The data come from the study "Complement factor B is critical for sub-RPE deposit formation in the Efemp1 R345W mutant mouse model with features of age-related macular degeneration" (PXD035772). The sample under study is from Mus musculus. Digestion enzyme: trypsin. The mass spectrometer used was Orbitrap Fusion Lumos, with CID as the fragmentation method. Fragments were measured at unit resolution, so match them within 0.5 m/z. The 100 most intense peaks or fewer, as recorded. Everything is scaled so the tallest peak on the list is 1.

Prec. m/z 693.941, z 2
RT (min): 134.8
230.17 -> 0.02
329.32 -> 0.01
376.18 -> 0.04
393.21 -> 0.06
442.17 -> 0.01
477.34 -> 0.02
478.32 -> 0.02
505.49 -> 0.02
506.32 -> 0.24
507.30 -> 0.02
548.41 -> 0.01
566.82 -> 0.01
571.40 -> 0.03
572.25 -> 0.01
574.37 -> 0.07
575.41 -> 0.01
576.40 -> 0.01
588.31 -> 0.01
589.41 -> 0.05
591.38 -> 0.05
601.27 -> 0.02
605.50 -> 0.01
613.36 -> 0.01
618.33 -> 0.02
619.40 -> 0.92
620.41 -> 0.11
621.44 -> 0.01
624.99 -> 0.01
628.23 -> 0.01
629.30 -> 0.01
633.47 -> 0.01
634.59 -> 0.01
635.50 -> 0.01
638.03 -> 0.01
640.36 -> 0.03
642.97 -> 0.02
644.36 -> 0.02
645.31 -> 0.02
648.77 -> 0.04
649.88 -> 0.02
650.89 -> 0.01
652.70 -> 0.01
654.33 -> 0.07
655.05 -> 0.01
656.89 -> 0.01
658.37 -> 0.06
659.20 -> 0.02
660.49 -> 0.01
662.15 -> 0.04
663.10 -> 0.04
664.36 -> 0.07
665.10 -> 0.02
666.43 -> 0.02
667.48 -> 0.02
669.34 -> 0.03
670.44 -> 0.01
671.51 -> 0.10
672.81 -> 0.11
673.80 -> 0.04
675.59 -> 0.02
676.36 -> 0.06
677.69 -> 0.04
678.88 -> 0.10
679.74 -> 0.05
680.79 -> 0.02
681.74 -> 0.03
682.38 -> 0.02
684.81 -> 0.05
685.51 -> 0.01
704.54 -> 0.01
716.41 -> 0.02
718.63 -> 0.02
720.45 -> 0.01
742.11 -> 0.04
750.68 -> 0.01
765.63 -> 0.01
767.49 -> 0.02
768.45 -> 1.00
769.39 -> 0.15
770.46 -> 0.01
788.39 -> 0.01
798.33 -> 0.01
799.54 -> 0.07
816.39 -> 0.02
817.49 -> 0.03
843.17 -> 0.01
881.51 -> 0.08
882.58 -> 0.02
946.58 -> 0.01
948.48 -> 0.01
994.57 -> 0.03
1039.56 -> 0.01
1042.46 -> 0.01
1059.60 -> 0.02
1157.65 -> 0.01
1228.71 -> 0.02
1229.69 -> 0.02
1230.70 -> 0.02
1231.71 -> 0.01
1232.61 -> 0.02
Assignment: [TMT6plex]-YLIPPPTK[TMT6plex] (99%)
Calculated mass: 1385.8688 Da; Explained intensity: 60%; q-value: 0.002; Precursor neutral mass: 1385.867 Da; Stretches of unproven order: P6-T7
Ion assignments: y1 = 376.18 | b1 = 393.21 | a2 = 478.32 | b2 = 506.32 | b2 iso1 = 507.30 | y3 = 574.37 | y3 iso1 = 575.41 | a3 = 591.38 | b3 = 619.40 | b3 iso1 = 620.41 | y4-NH3 = 654.33 | y4 = 671.51 | b4 = 716.41 | y5 = 768.45 | y5 iso1 = 769.39 | y6 = 881.51 | y6 iso1 = 882.58